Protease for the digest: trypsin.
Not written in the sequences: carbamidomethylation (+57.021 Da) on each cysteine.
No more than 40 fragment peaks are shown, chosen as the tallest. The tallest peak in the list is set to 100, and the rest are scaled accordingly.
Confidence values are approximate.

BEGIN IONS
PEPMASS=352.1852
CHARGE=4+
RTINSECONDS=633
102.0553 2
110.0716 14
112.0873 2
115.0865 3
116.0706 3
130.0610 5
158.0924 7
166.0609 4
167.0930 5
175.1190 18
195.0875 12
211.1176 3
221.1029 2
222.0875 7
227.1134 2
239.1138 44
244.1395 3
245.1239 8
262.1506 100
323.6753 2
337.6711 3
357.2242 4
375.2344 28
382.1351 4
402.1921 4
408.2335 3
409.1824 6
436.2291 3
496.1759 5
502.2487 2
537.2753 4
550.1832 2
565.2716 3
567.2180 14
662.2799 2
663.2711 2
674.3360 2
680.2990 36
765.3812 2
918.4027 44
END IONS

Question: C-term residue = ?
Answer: Residue: arginine (R).

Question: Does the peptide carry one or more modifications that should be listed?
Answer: None to report.

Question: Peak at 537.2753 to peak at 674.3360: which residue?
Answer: Taking the difference yields 137.0607, in agreement with histidine (H), residue mass 137.0589.

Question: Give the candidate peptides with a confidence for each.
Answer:
- THLANHEDIISR	firm

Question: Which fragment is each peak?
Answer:
  102.06 imm(E)
  110.07 imm(H)
  112.09 imm(R-NH3)
  158.09 y1-NH3
  175.12 y1
  211.12 a2
  221.10 b2-H2O
  239.11 b2
  244.14 y2-H2O
  245.12 y2-NH3
  262.15 y2
  337.67 b6(2+)
  357.22 y3-H2O
  375.23 y3
  382.14 int. HED
  402.19 b7(2+)
  436.23 int. HLAN
  496.18 int. NHED
  537.28 b5
  674.34 b6
  918.40 b8

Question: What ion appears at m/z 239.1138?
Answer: mz=239.1138; ion=b2; description=the first 2 residues (TH), charge 1+

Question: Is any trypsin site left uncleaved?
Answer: No missed sites.